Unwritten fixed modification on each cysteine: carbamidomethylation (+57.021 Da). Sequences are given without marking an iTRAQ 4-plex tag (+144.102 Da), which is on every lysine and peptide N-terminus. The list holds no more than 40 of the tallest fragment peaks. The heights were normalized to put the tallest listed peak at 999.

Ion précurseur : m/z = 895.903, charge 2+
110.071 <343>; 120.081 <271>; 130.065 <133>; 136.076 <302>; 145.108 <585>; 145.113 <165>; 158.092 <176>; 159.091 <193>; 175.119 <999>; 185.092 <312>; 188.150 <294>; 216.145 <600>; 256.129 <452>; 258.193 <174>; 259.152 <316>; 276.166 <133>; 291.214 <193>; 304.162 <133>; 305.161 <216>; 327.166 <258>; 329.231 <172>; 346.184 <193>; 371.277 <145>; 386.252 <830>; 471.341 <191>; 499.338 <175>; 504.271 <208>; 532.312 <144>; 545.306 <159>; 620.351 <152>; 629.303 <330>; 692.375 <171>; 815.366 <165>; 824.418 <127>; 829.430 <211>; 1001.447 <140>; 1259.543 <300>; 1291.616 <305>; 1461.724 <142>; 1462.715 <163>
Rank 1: NSWGSNWGESGYFR
Conf.: almost certain, 99%
Runners-up: n/a
PTMs: only the fixed ones
Matched intensity: 41%
Bond coverage: 7 of 13
Taxon: Mus musculus
Order not shown by the fragments: G4-N6, G8-E9, S10-F13
Assignments: 120.081 (immonium F) | 136.076 (immonium Y) | 145.108 (cleaved tag) | 158.092 (y1-NH3) | 159.091 (immonium W) | 175.119 (y1) | 259.152 (b1) | 305.161 (y2-NH3) | 346.184 (b2) | 504.271 (a3) | 629.303 (y5) | 815.366 (y7) | 1001.447 (y8) | 1259.543 (y11)

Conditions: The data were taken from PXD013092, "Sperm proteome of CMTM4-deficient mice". The sample under study is from Mus musculus. The sample: material: sperm; itraq mix: Cmtm4 knockout and wild type. The proteins were cleaved with trypsin. Data were collected on Q Exactive.